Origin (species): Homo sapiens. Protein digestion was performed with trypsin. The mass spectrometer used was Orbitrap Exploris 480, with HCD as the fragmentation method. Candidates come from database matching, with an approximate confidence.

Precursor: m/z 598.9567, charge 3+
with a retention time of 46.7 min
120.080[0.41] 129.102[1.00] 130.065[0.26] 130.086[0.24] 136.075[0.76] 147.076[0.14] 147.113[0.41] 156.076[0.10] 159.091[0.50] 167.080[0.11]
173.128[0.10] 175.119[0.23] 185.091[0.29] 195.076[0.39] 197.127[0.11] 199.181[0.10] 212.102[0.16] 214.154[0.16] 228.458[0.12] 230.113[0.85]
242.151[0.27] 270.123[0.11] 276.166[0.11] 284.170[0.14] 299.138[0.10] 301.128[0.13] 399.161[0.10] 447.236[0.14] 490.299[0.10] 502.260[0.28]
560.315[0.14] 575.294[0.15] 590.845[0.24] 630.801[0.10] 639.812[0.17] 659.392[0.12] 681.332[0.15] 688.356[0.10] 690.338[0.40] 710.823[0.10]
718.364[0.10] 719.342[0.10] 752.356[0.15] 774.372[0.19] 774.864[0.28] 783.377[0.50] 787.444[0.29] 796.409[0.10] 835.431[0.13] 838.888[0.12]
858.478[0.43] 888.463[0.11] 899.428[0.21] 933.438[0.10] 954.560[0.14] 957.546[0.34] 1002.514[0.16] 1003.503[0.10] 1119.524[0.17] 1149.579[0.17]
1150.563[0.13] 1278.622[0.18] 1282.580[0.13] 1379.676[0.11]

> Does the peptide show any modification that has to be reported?
Nope.

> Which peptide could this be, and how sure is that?
TQWTEFNGIRDYHK
Estimated probability: 0.99

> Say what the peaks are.
120.080 -> imm F, 129.102 -> y1-H2O, 130.086 -> y1-NH3, 136.075 -> imm Y, 147.113 -> y1, 159.091 -> imm W, 212.102 -> b2-H2O, 230.113 -> b2, 284.170 -> y2, 301.128 -> internal-YH, 399.161 -> b3-NH3, 447.236 -> y3, 575.294 -> y9^2, 639.812 -> y10^2, 681.332 -> y11-H2O^2, 690.338 -> y11^2, 718.364 -> y5, 774.372 -> y12-H2O^2, 774.864 -> y12-NH3^2, 783.377 -> y12^2, 838.888 -> y13-NH3^2, 888.463 -> y7, 1002.514 -> y8, 1149.579 -> y9, 1278.622 -> y10, 1379.676 -> y11
Further peaks fit a co-eluting peptide: QLVAGAVAGAVSR (2+), giving 175.119 -> y1, 242.151 -> b2, 560.315 -> y6, 787.444 -> y9, 858.478 -> y10, 957.546 -> y11